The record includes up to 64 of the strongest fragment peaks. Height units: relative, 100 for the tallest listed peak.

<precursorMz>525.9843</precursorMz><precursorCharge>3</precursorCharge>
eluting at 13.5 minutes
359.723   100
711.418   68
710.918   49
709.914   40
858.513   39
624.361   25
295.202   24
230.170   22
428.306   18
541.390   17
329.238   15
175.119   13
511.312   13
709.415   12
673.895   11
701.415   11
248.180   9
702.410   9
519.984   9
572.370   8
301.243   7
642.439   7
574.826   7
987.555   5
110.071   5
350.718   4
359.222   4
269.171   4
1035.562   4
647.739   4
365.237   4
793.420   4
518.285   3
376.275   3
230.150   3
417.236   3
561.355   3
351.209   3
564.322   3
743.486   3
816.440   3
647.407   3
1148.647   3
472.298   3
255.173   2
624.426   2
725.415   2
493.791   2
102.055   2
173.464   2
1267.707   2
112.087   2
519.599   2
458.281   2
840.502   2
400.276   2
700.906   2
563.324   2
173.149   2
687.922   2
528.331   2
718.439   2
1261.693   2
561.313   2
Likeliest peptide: (tmt)-VVITTDEGK(tmt)R (0.99)
PTMs: a TMT 6/10/11-plex tag on the N-terminus and a TMT 6/10/11-plex tag on K9 | Molecular formula: C63[13C]8H124N16[15N]2O21 | Calculated monoisotopic mass: 1574.9398 Da | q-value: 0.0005 | Source protein: Acetyl-coenzyme A synthetase (CTHT_0004420, G0RZW2) | Species: Chaetomium thermophilum | Observed mass: 1574.931 Da
Fragment assignments: 359.723 y4^2+, 858.513 b6, 624.361 y9^2+, 295.202 y3^2+, 230.170 intact tag, 428.306 b2, 541.390 b3, 329.238 b1, 175.119 y1, 701.415 b9^2+, 519.984 p-H2O^3+, 572.370 y3-NH3, 301.243 a1, 642.439 b4, 574.826 y8^2+, 987.555 b7, 350.718 y4-H2O^2+, 1035.562 y7, 518.285 y7^2+, 417.236 y5^2+, 351.209 y4-NH3^2+, 743.486 b5, 816.440 y5-NH3, 1148.647 y8, 624.426 b4-H2O, 102.055 immonium E, 112.087 immonium R-NH3, 840.502 b6-H2O, 718.439 y4

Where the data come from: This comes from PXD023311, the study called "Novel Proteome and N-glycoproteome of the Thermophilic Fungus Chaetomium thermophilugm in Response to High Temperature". Sample species: Thermochaetoides thermophila. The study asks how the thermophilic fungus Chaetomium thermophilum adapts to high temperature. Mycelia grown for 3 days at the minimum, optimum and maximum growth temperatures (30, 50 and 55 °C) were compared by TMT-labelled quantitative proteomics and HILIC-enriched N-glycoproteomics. Conditions of this sample: strain: CGMCC 3.17990; material: mycelium; medium: CCM medium; time: 3 days growth; temperature: 30, 50 and 55 °C mixed in one TMT set; fraction: 5. The protein sample was treated with trypsin for digestion. Acquired on Q Exactive Plus with HCD.